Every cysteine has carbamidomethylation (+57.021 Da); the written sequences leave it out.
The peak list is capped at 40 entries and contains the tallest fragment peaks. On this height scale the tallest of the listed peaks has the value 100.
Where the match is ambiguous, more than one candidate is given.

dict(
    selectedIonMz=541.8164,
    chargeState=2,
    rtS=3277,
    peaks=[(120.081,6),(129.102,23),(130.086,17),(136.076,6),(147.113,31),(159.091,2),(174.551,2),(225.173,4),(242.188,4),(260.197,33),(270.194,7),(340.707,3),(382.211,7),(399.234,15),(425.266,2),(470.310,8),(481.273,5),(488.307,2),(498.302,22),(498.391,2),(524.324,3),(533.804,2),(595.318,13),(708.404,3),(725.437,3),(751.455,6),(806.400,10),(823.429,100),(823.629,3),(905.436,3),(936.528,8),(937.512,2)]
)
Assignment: RLEVD[Dehydrated]IDIK
Match probability: 90%
Modifications: dehydration on D5; Elemental formula: C48H83N13O15; Calculated mass: 1081.6132 Da; Intensity explained: 84%; Bonds covered: 7 of 8; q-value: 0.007; Taxon: Homo sapiens; Observed mass: 1081.618 Da; Stretches of unproven order: R1-L2
Explained peaks: 129.102 (y1-H2O+), 130.086 (y1-NH3+), 147.113 (y1+), 242.188 (y2-H2O+), 260.197 (y2+), 270.194 (b2+), 382.211 (b3-NH3+), 399.234 (b3+), 470.310 (a4+), 481.273 (b4-NH3+), 488.307 (y4+), 498.302 (b4+), 595.318 (b5+), 708.404 (b6+), 806.400 (b7-NH3+), 823.429 (b7+)

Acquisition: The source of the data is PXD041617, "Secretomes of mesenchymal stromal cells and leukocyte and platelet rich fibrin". In terms of species, the sample is from Homo sapiens. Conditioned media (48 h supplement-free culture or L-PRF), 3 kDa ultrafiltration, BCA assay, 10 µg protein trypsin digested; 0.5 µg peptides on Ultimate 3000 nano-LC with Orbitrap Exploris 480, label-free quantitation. Recorded for this sample: material: L-PRF conditioned medium; extract: conditioned medium, 3 kDa ultrafiltration. The enzyme used for digestion was trypsin. These are HCD spectra.